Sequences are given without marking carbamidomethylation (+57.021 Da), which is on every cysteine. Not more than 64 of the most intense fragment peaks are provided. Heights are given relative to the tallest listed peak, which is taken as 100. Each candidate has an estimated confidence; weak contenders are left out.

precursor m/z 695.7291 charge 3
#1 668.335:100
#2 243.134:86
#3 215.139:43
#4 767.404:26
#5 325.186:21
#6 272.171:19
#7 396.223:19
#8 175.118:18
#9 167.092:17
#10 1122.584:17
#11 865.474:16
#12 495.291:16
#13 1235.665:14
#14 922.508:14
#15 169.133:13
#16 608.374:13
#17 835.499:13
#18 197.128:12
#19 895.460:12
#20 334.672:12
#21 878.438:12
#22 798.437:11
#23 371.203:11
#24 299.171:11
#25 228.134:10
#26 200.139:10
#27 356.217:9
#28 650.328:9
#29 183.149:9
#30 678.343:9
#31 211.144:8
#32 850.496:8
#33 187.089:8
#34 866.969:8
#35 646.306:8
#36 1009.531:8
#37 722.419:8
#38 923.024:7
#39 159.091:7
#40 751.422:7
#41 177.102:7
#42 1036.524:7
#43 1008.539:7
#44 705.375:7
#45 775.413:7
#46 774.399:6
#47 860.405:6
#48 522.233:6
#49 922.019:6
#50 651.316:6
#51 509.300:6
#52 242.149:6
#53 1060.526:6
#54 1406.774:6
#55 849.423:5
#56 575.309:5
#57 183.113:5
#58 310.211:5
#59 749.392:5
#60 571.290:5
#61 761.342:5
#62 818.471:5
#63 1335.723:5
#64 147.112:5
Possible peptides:
- LELPVQAVLNLQVPAEHSK, 99%
Modified residues: none
Backbone bonds with an ion: 12 of 18
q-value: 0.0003
Peak identities:
y1 147.112
internal PV-CO 169.133
y3-H2O++ 177.102
internal LP-CO 183.149
internal PV 197.128
internal VQ-CO 200.139
internal LP 211.144
a2 215.139
internal VQ 228.134
internal LQ 242.149
b2 243.134
internal VQA 299.171
internal LPV 310.211
internal PVQ 325.186
y6++ 334.672
b3 356.217
y3 371.203
internal PVQA 396.223
internal PVQAV 495.291
y5 571.290
internal PVQAVL 608.374
y6-H2O 650.328
y6-NH3 651.316
y6 668.335
y7-H2O 749.392
b7 751.422
y7 767.404
b8 850.496
y16++ 865.474
y8-NH3 878.438
y8 895.460
y17++ 922.019
y9 1008.539
y10 1122.584
y11 1235.665

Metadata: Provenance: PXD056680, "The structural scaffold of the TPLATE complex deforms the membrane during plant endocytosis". The biological source of the sample is Arabidopsis thaliana. Protease: trypsin.